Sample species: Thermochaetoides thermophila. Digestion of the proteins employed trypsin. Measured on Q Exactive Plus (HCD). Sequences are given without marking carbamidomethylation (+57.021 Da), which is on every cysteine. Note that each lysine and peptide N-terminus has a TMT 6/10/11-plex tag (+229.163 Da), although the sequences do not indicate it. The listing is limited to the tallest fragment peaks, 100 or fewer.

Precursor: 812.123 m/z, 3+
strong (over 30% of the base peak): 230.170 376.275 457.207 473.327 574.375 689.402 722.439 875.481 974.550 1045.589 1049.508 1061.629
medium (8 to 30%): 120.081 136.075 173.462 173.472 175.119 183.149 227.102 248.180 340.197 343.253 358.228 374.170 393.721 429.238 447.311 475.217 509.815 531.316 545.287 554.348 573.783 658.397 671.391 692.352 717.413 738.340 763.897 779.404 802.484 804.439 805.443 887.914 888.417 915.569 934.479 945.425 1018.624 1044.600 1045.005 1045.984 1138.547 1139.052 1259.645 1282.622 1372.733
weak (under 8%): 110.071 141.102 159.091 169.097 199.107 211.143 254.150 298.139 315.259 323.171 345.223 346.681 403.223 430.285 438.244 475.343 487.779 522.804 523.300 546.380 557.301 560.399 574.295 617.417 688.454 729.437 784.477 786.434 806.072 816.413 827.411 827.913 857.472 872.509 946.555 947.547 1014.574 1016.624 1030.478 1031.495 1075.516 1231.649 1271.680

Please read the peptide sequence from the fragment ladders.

Charge 3+ and m/z 812.123 put the neutral mass of the precursor at 2433.347 Da.

For the y series, read from the C-terminus and start from water plus a proton (19.018):
y1 376.275: +357.257 = K(+229.16)
y2 473.327: +97.052 = P
y3 574.375: +101.048 = T
y4 689.402: +115.027 = D
y5 802.484: +113.082 = L/I
y6 915.569: +113.085 = L/I
y7 1016.624: +101.055 = T
Last y ion to whole peptide (MH+): 1417.73 = a gap of unknown composition

b ions, from the N-terminus, starting at a proton (1.007):
b1 358.228: +357.221 = Q with the terminal +229.16
b3 554.348: +196.120 = a gap that fits P + V (order open)
b4 717.413: +163.065 = Y
b5 804.439: +87.026 = S
b6 875.481: +71.042 = A
b7 974.550: +99.069 = V
b8 1045.589: +71.039 = A
b10 1271.680: +226.091 = a gap that fits E + P (order open)

The complement of y 1016.624 lies 147.06 from b 1271.680: F

The steps fix Q{196.120}YSAVA{226.091}FTLLDTPK, where a mass stands for residues that they leave open. Any L could be I.

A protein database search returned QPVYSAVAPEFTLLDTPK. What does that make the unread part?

196.120 Da is PV, whose residues add up to 196.121.
226.091 Da is PE, whose residues add up to 226.095.
Calculated mass 2433.356 Da; observed 2433.347 Da.

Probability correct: 0.99
Peak assignments: 376.275 [y1 +K]; 473.327 [y2 +P]; 574.375 [y3 +T]; 689.402 [y4 +D]; 802.484 [y5 +L]; 915.569 [y6 +L]; 1016.624 [y7 +T]; 358.228 [b1 +Q]; 554.348 [b3 +PV]; 717.413 [b4 +Y]; 804.439 [b5 +S]; 875.481 [b6 +A]; 974.550 [b7 +V]; 1045.589 [b8 +A]; 1271.680 [b10 +PE]; 671.391 [y4-H2O]; 784.477 [y5-H2O]; 786.434 [b5-H2O]; 857.472 [b6-H2O]; 946.555 [a7]; 298.139 [internal-APE]; 374.170 [internal-PEF]; 475.217 [internal-PEFT]; 120.081 [immonium F]; 136.075 [immonium Y]; 230.170 [intact tag]